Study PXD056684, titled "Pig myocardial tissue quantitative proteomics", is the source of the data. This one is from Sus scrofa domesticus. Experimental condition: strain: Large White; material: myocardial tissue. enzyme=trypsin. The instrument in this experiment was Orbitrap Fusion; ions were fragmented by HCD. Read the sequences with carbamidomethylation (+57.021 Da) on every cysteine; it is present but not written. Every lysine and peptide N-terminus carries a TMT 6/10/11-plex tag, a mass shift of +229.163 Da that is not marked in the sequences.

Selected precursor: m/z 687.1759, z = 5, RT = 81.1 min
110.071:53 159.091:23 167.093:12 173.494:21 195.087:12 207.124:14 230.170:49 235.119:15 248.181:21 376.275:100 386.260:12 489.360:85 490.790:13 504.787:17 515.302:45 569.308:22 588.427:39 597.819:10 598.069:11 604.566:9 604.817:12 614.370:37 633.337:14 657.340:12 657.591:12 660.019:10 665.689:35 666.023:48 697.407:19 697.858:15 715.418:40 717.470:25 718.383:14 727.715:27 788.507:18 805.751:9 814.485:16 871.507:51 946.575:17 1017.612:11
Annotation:
y1	376.28
y2	489.36
y3	588.43
y4	717.47
y5	788.51
y7	946.58
y8	1017.61
b2	386.26
b3	515.30
b4	614.37
b5	715.42
b6	814.49
b7	871.51
b8^2	504.79
b9^2	569.31
b10^2	633.34
b11^2	697.86
b15^3	665.69
b16^3	727.72
b18^3	805.75
b5-H2O	697.41
GH-CO internal	167.09
GH internal	195.09
PH-CO internal	207.12
PH internal	235.12
immonium H	110.07
immonium W	159.09
intact tag	230.17
b15^3 M+1	666.02
Ranked matches:
  GVEVTVGHEQEEGGKWPHAGTAEVIK (0.99)
Mods: only the fixed ones; Chemical formula: C144[13C]12H246N37[15N]3O46; Calculated mass: 3430.8454 Da; Precursor error: -0.7 ppm; Explained intensity: 86%; Bond coverage: 19 of 25; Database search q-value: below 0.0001; Observed mass: 3430.843 Da